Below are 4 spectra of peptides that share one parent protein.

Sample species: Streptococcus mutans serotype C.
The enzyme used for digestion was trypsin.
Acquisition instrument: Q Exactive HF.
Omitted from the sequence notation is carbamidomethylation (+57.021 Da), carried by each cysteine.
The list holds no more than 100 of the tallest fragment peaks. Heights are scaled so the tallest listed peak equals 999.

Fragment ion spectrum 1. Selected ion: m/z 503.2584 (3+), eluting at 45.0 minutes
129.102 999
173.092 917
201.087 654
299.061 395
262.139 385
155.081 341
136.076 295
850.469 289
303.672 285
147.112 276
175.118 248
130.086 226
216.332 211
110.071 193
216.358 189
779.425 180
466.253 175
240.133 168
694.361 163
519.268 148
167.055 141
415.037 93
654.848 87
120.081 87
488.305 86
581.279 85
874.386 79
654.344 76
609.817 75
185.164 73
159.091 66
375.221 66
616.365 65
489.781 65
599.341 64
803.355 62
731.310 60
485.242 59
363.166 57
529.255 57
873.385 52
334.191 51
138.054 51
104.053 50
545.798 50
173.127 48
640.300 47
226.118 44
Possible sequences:
- AEAEEKAYQLLDK | 99%
Peak assignments:
| m/z | ion |
|---|---|
| 129.102 | y1-H2O |
| 130.086 | y1-NH3 |
| 136.076 | imm. Y |
| 147.112 | y1 |
| 173.092 | a2 |
| 201.087 | b2 |
| 262.139 | y2 |
| 363.166 | internal AYQ |
| 375.221 | y3 |
| 488.305 | y4 |
| 489.781 | y8++ |
| 545.798 | y9-NH3++ |
| 599.341 | y5-NH3 |
| 609.817 | y10-H2O++ |
| 616.365 | y5 |
| 640.300 | b6-H2O |
| 654.344 | y11++ |
| 654.848 | y11++ iso1 |
| 779.425 | y6 |
| 850.469 | y7 |
| 874.386 | b8-H2O |

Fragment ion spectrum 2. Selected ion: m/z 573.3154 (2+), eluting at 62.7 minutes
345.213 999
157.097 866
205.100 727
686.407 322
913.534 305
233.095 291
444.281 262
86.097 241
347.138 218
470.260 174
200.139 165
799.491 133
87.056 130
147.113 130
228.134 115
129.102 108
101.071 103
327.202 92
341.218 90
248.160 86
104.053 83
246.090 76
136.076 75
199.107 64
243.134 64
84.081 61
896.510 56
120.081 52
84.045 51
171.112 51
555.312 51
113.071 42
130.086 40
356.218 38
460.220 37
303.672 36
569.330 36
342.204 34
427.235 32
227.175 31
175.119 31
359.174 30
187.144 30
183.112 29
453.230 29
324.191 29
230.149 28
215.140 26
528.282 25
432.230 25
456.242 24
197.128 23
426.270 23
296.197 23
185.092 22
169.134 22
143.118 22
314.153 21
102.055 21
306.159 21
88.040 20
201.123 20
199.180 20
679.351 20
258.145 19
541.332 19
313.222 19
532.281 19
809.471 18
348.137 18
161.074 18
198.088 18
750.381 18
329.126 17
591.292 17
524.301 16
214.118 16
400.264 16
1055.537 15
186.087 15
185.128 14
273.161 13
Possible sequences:
- TMNLLEVPTK | 99%
Peak assignments:
| m/z | ion |
|---|---|
| 84.045 | imm. E-H2O |
| 84.081 | imm. K-NH3 |
| 86.097 | imm. L/I |
| 87.056 | imm. N |
| 102.055 | imm. E |
| 104.053 | imm. M |
| 129.102 | y1-H2O |
| 130.086 | y1-NH3 |
| 147.113 | y1 |
| 169.134 | internal VP-CO |
| 171.112 | internal PT-CO |
| 197.128 | internal VP |
| 199.107 | internal PT |
| 199.180 | internal LL-CO |
| 200.139 | internal NL-CO |
| 205.100 | a2 |
| 215.140 | internal LE-CO |
| 227.175 | internal LL |
| 228.134 | internal NL |
| 230.149 | y2-H2O |
| 233.095 | b2 |
| 243.134 | internal LE |
| 246.090 | internal MN |
| 248.160 | y2 |
| 324.191 | internal LEV-H2O |
| 327.202 | y3-H2O |
| 329.126 | b3-H2O |
| 341.218 | internal NLL |
| 342.204 | internal LEV |
| 345.213 | y3 |
| 347.138 | b3 |
| 356.218 | internal LLE |
| 359.174 | internal MNL |
| 426.270 | y4-H2O |
| 432.230 | a4 |
| 444.281 | y4 |
| 460.220 | b4 |
| 470.260 | internal NLLE |
| 555.312 | y5-H2O |
| 686.407 | y6 |
| 799.491 | y7 |
| 896.510 | y8-NH3 |
| 913.534 | y8 |

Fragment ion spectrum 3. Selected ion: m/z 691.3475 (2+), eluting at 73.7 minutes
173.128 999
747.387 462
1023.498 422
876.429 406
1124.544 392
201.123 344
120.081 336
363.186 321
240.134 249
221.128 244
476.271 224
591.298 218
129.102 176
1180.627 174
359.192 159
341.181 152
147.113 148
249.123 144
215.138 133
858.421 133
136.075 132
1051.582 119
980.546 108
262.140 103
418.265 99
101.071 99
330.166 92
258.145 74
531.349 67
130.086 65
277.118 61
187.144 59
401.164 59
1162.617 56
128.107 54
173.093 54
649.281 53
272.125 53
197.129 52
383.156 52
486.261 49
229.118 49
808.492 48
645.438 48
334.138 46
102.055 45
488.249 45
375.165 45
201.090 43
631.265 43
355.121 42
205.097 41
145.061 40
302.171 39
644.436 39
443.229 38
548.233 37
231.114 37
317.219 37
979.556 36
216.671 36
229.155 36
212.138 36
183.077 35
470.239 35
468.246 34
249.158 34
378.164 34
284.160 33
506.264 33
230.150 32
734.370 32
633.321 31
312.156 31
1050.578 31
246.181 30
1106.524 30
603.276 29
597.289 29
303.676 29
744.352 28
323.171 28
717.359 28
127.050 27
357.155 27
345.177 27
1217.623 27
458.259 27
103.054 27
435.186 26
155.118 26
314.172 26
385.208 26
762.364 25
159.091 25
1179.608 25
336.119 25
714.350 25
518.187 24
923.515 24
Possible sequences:
- GSITFEGVDITDK | 99%
Peak assignments:
| m/z | ion |
|---|---|
| 102.055 | imm. E |
| 120.081 | imm. F |
| 127.050 | b2-H2O |
| 129.102 | y1-H2O |
| 130.086 | y1-NH3 |
| 145.061 | b2 |
| 147.113 | y1 |
| 187.144 | internal IT-CO |
| 197.129 | internal IT-H2O |
| 215.138 | internal IT |
| 221.128 | internal TF-CO |
| 229.118 | internal DI |
| 230.150 | a3 |
| 231.114 | internal TF-H2O |
| 240.134 | b3-H2O |
| 249.123 | internal TF |
| 258.145 | b3 |
| 262.140 | y2 |
| 272.125 | internal GVD |
| 277.118 | internal FE |
| 284.160 | internal SIT-H2O |
| 302.171 | internal SIT |
| 334.138 | internal FEG |
| 341.181 | b4-H2O |
| 345.177 | y3-H2O |
| 359.192 | b4 |
| 363.186 | y3 |
| 378.164 | internal TFE |
| 385.208 | internal GVDI |
| 401.164 | internal EGVD |
| 435.186 | internal TFEG |
| 458.259 | y4-H2O |
| 476.271 | y4 |
| 488.249 | b5-H2O |
| 506.264 | b5 |
| 591.298 | y5 |
| 747.387 | y7 |
| 858.421 | y8-H2O |
| 876.429 | y8 |
| 1023.498 | y9 |
| 1124.544 | y10 |
Looks chimeric with: TVEAGDYLLTAVK, 2+, precursor 690.38. Ions: b2 201.123, y2 246.181, y3 317.219, b3 330.166, y4 418.265, y5 531.349, y6 644.436, y10 1050.578

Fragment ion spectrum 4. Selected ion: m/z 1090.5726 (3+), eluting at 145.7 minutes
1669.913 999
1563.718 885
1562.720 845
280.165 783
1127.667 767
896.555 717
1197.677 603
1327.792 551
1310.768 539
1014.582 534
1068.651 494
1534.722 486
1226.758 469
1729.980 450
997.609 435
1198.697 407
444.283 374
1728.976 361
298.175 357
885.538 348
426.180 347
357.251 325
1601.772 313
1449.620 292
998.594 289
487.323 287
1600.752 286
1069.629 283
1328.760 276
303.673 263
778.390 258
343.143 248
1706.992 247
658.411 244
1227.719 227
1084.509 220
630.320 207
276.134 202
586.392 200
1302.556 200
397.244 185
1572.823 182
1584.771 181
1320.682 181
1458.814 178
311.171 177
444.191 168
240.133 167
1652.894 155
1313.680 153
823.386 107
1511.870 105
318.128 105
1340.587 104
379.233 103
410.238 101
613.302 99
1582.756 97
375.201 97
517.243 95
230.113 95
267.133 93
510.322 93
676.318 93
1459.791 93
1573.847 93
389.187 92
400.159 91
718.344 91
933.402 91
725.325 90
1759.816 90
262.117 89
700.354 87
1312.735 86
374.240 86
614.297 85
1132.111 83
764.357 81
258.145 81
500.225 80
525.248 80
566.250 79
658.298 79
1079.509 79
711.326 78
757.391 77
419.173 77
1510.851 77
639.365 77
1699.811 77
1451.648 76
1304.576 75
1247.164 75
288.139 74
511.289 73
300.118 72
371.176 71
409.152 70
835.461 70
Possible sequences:
- EKMGMVFQQFNLFPNMTVLENITLSPIK | 90%
Peak assignments:
| m/z | ion |
|---|---|
| 240.133 | b2-H2O |
| 258.145 | b2 |
| 280.165 | internal LSP-H2O |
| 288.139 | internal GMV |
| 298.175 | internal LSP |
| 343.143 | internal PNM |
| 357.251 | y3 |
| 371.176 | b3-H2O |
| 375.201 | internal VFQ |
| 389.187 | b3 |
| 444.191 | internal PNMT |
| 444.283 | y4 |
| 658.298 | b6-H2O |
| 658.411 | y6 |
| 676.318 | b6 |
| 718.344 | b12-H2O++ |
| 823.386 | b7 |
| 835.461 | y15++ |
| 885.538 | y8 |
| 1014.582 | y9 |
| 1079.509 | b9 |
| 1127.667 | y10 |
| 1226.758 | y11 |
| 1310.768 | y12-NH3 |
| 1327.792 | y12 |
| 1340.587 | b11 |
| 1458.814 | y13 |
| 1582.756 | b13-H2O |
| 1600.752 | b13 |
| 1652.894 | y15-NH3 |
| 1669.913 | y15 |

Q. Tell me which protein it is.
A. Amino acid ABC transporter ATP-binding protein (IGS65_005115, A0AAX1K0P0).

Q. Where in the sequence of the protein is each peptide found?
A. TMNLLEVPTK (50-59), GSITFEGVDITDK (60-72), EKMGMVFQQFNLFPNMTVLENITLSPIK (81-108), AEAEEKAYQLLDK (115-127).

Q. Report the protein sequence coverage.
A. 64 of 244 residues, which is 26%.